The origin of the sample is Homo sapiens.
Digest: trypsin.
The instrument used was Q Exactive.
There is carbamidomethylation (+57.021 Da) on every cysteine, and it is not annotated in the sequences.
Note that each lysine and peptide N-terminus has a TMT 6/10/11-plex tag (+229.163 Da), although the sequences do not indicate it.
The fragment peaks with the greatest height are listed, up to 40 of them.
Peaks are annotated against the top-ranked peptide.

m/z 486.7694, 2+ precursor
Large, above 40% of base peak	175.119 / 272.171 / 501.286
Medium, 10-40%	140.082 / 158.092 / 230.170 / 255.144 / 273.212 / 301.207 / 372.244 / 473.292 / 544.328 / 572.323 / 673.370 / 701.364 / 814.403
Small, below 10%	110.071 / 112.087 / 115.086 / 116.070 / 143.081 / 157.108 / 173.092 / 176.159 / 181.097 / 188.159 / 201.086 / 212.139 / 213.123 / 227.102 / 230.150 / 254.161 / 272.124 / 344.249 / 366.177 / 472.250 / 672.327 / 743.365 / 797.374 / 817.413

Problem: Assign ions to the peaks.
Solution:
- y1, 175.119
- y2, 272.171
- y4, 472.250
- y6, 672.327
- b1, 301.207
- b2, 372.244
- b3, 501.286
- b4, 572.323
- b5, 701.364
- y1-H2O, 157.108
- y1-NH3, 158.092
- y2-H2O, 254.161
- y2-NH3, 255.144
- a1, 273.212
- a2, 344.249
- a3, 473.292
- a4, 544.328
- a5, 673.370
- internal AE-CO, 173.092
- internal AE, 201.086
- internal EP, 227.102
- internal AEA, 272.124
- immonium R-NH3, 112.087
- intact tag, 230.170

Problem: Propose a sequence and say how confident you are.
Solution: AAEAEPR, probability 99%

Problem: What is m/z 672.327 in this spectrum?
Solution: m/z 672.327 is identified as y6, representing the last 6 residues (AEAEPR), charge 1+.

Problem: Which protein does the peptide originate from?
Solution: Eukaryotic translation initiation factor 3 subunit B (EIF3B, P55884), residues 135 to 141.